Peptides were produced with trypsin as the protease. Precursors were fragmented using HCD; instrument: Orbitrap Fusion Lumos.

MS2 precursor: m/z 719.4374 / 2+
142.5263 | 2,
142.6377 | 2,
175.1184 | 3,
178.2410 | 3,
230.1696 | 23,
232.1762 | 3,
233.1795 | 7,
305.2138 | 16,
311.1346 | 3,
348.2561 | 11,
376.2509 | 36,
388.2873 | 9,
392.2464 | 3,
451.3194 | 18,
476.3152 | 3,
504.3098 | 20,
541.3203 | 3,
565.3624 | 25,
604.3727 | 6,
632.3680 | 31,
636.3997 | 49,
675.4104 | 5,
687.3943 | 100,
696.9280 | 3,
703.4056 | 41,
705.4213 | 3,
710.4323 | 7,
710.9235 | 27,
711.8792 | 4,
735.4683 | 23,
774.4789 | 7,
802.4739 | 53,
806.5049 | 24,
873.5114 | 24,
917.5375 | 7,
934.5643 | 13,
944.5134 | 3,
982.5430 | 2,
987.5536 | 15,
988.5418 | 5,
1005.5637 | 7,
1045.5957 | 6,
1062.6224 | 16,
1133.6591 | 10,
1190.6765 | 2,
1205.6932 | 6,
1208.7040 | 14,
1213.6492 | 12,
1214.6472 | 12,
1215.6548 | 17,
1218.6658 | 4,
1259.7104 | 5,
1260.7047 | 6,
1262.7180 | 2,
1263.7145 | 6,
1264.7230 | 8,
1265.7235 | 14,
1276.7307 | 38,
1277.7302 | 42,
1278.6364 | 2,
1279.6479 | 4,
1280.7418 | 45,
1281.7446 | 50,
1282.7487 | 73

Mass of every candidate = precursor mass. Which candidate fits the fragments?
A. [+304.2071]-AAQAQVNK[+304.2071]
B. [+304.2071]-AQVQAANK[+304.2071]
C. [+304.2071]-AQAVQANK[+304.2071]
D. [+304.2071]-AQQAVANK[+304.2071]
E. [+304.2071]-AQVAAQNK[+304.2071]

Candidate D. How many b and y ions does each candidate match? 6 for A, 10 for B, 10 for C, 14 for D and 8 for E.

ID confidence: 99%
Assigned peaks: 305.2138 -> intact tag | 348.2561 -> a1 | 376.2509 -> b1 | 451.3194 -> y1 | 476.3152 -> a2 | 504.3098 -> b2 | 565.3624 -> y2 | 604.3727 -> a3 | 632.3680 -> b3 | 636.3997 -> y3 | 675.4104 -> a4 | 703.4056 -> b4 | 710.4323 -> precursor-H2O^2+ | 710.9235 -> precursor-NH3^2+ | 735.4683 -> y4 | 774.4789 -> a5 | 802.4739 -> b5 | 806.5049 -> y5 | 873.5114 -> b6 | 917.5375 -> y6-NH3 | 934.5643 -> y6 | 987.5536 -> b7 | 1045.5957 -> y7-NH3 | 1062.6224 -> y7